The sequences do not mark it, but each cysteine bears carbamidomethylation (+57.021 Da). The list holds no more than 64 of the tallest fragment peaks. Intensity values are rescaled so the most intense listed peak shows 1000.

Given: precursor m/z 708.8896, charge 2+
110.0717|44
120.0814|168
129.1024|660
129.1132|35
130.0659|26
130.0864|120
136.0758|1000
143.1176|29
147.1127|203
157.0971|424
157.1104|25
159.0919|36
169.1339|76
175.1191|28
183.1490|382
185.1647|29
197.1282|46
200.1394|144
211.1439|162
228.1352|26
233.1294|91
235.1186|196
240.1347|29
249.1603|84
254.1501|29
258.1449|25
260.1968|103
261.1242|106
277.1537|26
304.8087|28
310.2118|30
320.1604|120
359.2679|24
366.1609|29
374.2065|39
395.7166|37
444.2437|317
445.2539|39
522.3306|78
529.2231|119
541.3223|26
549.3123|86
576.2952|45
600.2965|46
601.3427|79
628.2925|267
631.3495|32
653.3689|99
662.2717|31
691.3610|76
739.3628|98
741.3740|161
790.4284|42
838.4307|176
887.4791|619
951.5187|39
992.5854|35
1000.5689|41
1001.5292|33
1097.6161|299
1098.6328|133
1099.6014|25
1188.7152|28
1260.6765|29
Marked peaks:
  136.0758 immonium Y
  129.1024 a1
  887.4791 y7
  157.0971 b1
  183.1490 int(PL-28)
  444.2437 y7(2+)
  1097.6161 y9
  628.2925 int(PHMYV)
  147.1127 y1
  235.1186 int(PH)
  211.1439 int(PL)
  741.3740 int(PHMYVI)
  130.0864 y1-17
  320.1604 b2
  529.2231 int(PHMY)
  261.1242 int(YP)
  260.1968 y2
  653.3689 y5
  739.3628 int(PLPHMY)
  233.1294 int(YP-28)
  549.3123 y9(2+)
  522.3306 y4
  576.2952 int(PLPHM)
  110.0717 immonium H
  790.4284 y6
  1000.5689 y8
  374.2065 int(YPL)
  445.2539 int(PLPH)
  395.7166 y6(2+)
  366.1609 int(PHM)
  1260.6765 y10
  359.2679 y3
Ranking:
* [+43.0058]-IYPLPHMYVIK, 99%
Formula: C69H105N15O15S | Theoretical neutral mass: 1415.7635 Da | Precursor mass error: +0.8 ppm | Protein match: Succinate dehydrogenase [ubiquinone] iron-sulfur subunit, mitochondrial (SDHB, P21912) | Taxon: Homo sapiens | Residues whose order the peaks leave open: none

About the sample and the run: The biological material was derived from Homo sapiens. Experimental condition: material: liver tissue; method: LC-MS/MS, Q Exactive HF. Peptides were generated by digestion with trypsin. The fragments were produced by HCD.